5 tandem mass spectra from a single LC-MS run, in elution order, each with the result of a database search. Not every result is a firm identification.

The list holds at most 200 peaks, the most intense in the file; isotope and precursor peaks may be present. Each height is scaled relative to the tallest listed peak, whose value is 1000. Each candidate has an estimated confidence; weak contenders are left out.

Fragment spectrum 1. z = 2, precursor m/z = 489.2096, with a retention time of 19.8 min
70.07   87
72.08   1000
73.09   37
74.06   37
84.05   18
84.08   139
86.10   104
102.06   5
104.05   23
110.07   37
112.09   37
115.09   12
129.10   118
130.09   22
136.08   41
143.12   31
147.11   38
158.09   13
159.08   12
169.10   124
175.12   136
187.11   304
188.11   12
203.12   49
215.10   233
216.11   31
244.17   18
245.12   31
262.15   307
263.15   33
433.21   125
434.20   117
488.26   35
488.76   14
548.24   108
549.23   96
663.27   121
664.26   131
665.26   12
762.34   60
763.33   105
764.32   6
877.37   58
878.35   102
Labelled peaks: 72.08 (imm V), 73.09 (imm V isotope), 112.09 (imm R-NH3), 158.09 (y1-NH3), 175.12 (y1), 187.11 (a2), 188.11 (a2 isotope), 215.10 (b2), 216.11 (b2 isotope), 245.12 (y2-NH3), 262.15 (y2), 263.15 (y2 isotope), 434.20 (y4), 549.23 (y5), 664.26 (y6), 665.26 (y6 isotope), 763.33 (y7), 878.35 (y8)
Sequence: VDVDDGN[Deamidated]SR, 0.98
Chemical formula: C37H60N12O19 | Calculated mass: 976.4098 Da | Precursor mass error: -5.2 ppm | Backbone bonds with an ion: 7 of 8 | Taxon: Arabidopsis thaliana

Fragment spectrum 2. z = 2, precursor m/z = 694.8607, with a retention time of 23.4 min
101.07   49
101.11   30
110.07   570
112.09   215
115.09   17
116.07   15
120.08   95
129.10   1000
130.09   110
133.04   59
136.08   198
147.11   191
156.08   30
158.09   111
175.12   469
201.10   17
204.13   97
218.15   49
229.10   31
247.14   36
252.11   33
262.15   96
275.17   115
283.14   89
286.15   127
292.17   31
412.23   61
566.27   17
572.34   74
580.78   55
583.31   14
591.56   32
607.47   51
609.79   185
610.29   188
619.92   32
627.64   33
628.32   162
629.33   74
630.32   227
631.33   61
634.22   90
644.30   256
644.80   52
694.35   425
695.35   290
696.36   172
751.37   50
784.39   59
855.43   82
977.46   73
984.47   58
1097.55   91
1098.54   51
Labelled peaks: 101.11 (a1), 110.07 (imm H), 129.10 (y1-H2O), 130.09 (y1-NH3), 136.08 (imm Y), 147.11 (y1), 218.15 (y2), 292.17 (b2), 412.23 (y3), 610.29 (y5-H2O), 784.39 (y7), 855.43 (y8), 984.47 (y9), 1097.55 (y10)
Sequence: KYIEAGVSEH[Carbamidomethyl]AK, 0.70

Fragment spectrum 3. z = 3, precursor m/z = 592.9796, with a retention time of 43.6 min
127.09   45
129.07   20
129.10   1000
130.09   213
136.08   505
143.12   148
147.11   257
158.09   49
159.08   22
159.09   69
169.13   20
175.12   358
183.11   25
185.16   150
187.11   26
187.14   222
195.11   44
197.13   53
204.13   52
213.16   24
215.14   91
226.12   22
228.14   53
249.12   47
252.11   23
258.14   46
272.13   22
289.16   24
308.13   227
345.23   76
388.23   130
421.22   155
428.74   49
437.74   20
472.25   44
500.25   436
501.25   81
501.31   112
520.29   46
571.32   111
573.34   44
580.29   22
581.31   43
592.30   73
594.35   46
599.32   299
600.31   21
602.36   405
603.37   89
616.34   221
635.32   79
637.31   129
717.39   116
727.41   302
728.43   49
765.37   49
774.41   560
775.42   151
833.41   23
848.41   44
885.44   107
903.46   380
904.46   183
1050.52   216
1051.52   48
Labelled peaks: 158.09 (y1-NH3), 175.12 (y1), 185.16 (internal-LV-CO), 187.14 (internal-TL-CO), 197.13 (internal-TL-H2O), 213.16 (internal-LV), 215.14 (internal-TL), 272.13 (y2-NH3), 289.16 (y2), 388.23 (y3), 428.74 (b7-H2O 2+), 437.74 (b7 2+), 472.25 (a4), 500.25 (b4), 501.31 (y4), 571.32 (a5), 581.31 (b5-H2O), 599.32 (b5), 600.31 (b5 isotope), 602.36 (y5), 603.37 (y5 isotope), 717.39 (y6), 727.41 (b6), 774.41 (y7), 775.42 (y7 isotope), 885.44 (y8-H2O), 903.46 (y8), 904.46 (y8 isotope), 1050.52 (y9)
Sequence: [Acetyl]-TRAEVKFEGDTLVNR, 0.85
Chemical formula: C76H125N23O26 | Calculated mass: 1775.9166 Da | Precursor mass error: +0.2 ppm | Backbone bonds with an ion: 11 of 14 | Taxon: Aequorea victoria

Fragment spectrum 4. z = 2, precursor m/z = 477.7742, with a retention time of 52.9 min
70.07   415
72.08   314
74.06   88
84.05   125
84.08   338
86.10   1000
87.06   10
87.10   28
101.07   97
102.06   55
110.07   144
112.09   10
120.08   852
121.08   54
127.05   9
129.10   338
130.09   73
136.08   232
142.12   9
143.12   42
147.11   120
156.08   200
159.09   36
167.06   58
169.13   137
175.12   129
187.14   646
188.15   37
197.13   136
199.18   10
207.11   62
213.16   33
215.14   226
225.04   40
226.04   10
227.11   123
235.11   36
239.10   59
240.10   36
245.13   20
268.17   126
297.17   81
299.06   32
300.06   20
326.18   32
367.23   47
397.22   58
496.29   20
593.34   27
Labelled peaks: 70.07 (imm P), 72.08 (imm V), 74.06 (a1), 86.10 (imm L/I), 87.10 (imm L/I isotope), 110.07 (imm H), 120.08 (imm F), 121.08 (imm F isotope), 156.08 (y1), 187.14 (a2), 188.15 (a2 isotope), 197.13 (b2-H2O), 215.14 (b2), 227.11 (y2), 245.13 (internal-FP), 268.17 (internal-PVA), 297.17 (y6 2+), 326.18 (y3), 367.23 (internal-PVAV), 397.22 (y4), 496.29 (y5), 593.34 (y6)
Sequence: TLFPVAVAH, 0.99
Chemical formula: C46H71N11O11 | Calculated mass: 953.5335 Da | Precursor mass error: +0.4 ppm | Backbone bonds with an ion: 7 of 8

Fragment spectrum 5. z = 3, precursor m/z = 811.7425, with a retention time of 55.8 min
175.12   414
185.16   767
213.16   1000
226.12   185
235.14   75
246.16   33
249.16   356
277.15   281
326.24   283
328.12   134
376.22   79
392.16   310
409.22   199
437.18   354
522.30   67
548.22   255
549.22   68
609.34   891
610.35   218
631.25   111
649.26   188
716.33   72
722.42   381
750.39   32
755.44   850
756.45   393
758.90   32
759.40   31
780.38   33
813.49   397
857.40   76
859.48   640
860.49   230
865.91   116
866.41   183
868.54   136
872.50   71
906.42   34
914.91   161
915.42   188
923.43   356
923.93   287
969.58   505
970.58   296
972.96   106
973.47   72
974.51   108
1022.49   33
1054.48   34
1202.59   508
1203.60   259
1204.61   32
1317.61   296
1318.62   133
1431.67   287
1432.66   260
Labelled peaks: 175.12 (y1), 185.16 (a2), 213.16 (b2), 246.16 (y2), 249.16 (internal-LY-CO), 277.15 (internal-LY), 326.24 (b3), 376.22 (internal-VLY), 409.22 (y3), 522.30 (y4), 609.34 (y5), 610.35 (y5 isotope), 716.33 (y13 2+), 722.42 (y6), 780.38 (y14 2+), 857.40 (y16-NH3 2+), 859.48 (y7), 860.49 (y7 isotope), 865.91 (y16 2+), 866.41 (y16 2+ isotope), 914.91 (y17-NH3 2+), 915.42 (y17-NH3 2+ isotope), 923.43 (y17 2+), 923.93 (y17 2+ isotope), 972.96 (y18 2+), 973.47 (y18 2+ isotope), 974.51 (y8), 1054.48 (y19 2+), 1202.59 (y11), 1203.60 (y11 isotope), 1204.61 (y11 2nd isotope), 1317.61 (y12), 1318.62 (y12 isotope), 1431.67 (y13), 1432.66 (y13 isotope)
Sequence: LVLYVN[Deamidated]GNKNDGGNDHISLYAR, 0.60; else LVLYVNGN[Deamidated]KNDGGNDHISLYAR, 0.35
Too few site-determining ions to place the modification firmly.

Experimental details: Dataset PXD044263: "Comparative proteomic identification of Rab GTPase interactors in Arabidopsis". The sample derives from Arabidopsis thaliana. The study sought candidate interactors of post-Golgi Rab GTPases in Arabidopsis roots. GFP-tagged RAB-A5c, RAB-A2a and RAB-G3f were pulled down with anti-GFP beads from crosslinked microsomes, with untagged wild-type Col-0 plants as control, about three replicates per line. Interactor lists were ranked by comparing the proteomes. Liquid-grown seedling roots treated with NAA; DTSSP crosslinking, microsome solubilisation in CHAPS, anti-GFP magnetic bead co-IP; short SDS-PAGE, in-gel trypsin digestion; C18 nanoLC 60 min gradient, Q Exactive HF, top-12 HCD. Conditions of this sample: strain: Col-0; material: roots; treatment: naphthyl acetic acid; dose: 5 µM; time: 3 days after treatment (17 days growth); medium: 0.3x Murashige and Skoog, 1% sucrose, liquid; extract: anti-GFP co-immunoprecipitation of crosslinked microsomes. Peptides were generated by digestion with trypsin.